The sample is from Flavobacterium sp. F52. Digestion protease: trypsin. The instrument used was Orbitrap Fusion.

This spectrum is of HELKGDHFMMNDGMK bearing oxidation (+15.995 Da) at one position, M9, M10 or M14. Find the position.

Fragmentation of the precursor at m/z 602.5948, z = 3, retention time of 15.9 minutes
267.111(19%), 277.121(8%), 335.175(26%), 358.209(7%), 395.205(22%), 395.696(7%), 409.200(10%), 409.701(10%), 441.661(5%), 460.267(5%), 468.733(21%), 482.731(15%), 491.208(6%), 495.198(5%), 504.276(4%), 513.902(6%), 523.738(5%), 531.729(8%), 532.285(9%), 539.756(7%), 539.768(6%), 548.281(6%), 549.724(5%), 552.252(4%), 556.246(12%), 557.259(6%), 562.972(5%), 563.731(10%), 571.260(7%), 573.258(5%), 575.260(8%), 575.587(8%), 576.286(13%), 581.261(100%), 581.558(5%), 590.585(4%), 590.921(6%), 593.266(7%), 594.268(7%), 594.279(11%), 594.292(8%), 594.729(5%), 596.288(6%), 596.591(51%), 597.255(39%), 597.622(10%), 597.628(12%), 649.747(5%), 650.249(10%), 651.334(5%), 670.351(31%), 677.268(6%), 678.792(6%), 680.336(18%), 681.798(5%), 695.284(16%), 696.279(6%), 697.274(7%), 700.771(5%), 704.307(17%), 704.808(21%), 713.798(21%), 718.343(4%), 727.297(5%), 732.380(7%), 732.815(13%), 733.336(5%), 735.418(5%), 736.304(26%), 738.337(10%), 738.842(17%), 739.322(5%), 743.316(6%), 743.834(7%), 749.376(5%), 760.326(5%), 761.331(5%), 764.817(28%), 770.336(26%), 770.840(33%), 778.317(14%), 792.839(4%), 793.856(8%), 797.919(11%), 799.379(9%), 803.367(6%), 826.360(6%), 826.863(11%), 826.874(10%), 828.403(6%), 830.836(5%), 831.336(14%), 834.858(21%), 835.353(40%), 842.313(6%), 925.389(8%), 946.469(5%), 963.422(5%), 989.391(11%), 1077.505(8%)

The site turns out to be M9: HELKGDHFM[+15.9949]MNDGMK. Agreement with b9(2+) at 556.246 and y6 at 695.284 is found for M9 but not for M10. It is M9, and not M14, that fits y3 at 335.175, b12(2+) at 736.304 and b13(2+) at 764.817.

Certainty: 0.99
Peak assignments:
- b2, 267.11
- y3, 335.18
- b7(2+), 409.20
- b7(2+) iso1, 409.70
- b8(2+), 482.73
- y8(2+), 495.20
- y9-CH4SO(2+), 531.73
- b5-NH3, 548.28
- b9(2+), 556.25
- y9(2+), 563.73
- precursor-CH4SO(3+), 581.26
- precursor-H2O(3+), 596.59
- y11(2+), 649.75
- y6-H2O, 677.27
- b11(2+), 678.79
- b6, 680.34
- y12-CH4SO(2+), 681.80
- y6, 695.28
- y12(2+), 713.80
- b12-H2O(2+), 727.30
- b12(2+), 736.30
- y13-CH4SO(2+), 738.34
- y13-CH4SO(2+) iso1, 738.84
- y13-H2O(2+), 761.33
- b13(2+), 764.82
- y13(2+), 770.34
- y13(2+) iso1, 770.84
- y7-CH4SO, 778.32
- b7-H2O, 799.38
- y14-NH3(2+), 826.36
- y14-NH3(2+) iso1, 826.86
- y14(2+), 834.86
- y14(2+) iso1, 835.35
- y7, 842.31
- y8-CH4SO, 925.39
- y8, 989.39